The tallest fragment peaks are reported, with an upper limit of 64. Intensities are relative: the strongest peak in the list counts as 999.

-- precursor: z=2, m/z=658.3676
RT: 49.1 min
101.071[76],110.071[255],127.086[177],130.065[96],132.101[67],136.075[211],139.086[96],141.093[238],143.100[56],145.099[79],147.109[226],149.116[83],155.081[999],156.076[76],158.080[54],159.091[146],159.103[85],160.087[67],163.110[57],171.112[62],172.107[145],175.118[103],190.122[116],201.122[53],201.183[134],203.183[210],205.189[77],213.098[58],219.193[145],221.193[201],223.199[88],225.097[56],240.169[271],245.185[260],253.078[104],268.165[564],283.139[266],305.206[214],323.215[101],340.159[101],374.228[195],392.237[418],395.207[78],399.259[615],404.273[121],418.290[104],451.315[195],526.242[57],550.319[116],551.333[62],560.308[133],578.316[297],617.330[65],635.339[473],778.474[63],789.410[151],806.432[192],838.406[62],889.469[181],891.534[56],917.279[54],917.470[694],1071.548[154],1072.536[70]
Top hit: [+304.2054]-SWGPGQPGLL (0.99)
Molecular formula: C54[13C]7H94N15[15N]O16 | Monoisotopic mass: 1314.7239 Da | Mass error: -2.5 ppm | Backbone bonds with an ion: 7 of 9 | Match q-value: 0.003 | Measured neutral mass: 1314.721 Da | Cleavage: one end was not made by the enzyme | Order not shown by the fragments: P4-G5, P7-G8
Identified fragments: 917.470 b6, 399.259 y4, 268.165 internal PGL, 635.339 b3, 392.237 b1, 578.316 b2, 283.139 internal PGQ, 245.185 y2, 1071.548 b8, 789.410 b5, 159.091 imm. W, 560.308 b2-H2O, 550.319 a2, 340.159 internal GPGQ, 101.071 imm. Q, 132.101 y1, 617.330 b3-H2O

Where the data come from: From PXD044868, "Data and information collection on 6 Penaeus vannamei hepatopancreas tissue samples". Organism(s): Penaeus vannamei. Experimental condition: material: hepatopancreas; treatment: white spot syndrome virus infection; time: 12 h post infection. Digest: trypsin. Measurements were performed with Q Exactive HF as the instrument.